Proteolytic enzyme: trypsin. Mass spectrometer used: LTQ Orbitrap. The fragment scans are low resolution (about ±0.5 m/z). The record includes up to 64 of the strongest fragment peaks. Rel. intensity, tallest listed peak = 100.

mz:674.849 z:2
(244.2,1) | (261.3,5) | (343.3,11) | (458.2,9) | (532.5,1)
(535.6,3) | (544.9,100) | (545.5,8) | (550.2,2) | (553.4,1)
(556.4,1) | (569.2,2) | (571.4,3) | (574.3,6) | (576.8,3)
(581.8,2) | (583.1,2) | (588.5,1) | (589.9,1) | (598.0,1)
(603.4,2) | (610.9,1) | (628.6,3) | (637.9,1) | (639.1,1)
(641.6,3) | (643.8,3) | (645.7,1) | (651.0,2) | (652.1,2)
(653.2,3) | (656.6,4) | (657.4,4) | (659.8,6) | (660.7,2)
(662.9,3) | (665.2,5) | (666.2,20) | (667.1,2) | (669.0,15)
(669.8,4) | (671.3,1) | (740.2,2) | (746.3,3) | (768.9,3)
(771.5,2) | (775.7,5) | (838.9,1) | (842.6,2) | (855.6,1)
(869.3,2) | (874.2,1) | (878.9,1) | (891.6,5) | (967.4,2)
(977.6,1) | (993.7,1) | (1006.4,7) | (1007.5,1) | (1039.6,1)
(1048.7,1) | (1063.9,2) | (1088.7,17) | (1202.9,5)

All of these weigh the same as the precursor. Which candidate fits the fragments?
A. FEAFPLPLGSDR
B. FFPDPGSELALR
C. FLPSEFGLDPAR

The peptide is FLPSEFGLDPAR (C). b and y ions matched: 1 for A, 1 for B and 11 for C.

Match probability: 99%
Explained peaks: 343.3 [y_3]; 458.2 [y_4]; 571.4 [y_5]; 628.6 [y_6]; 775.7 [y_7]; 1088.7 [y_10]; 544.9 [y_10 2+]; 261.3 [b_2]; 574.3 [b_5]; 891.6 [b_8]; 1006.4 [b_9]; 666.2 [prec-H2O 2+]; 1007.5 [b_9 iso1]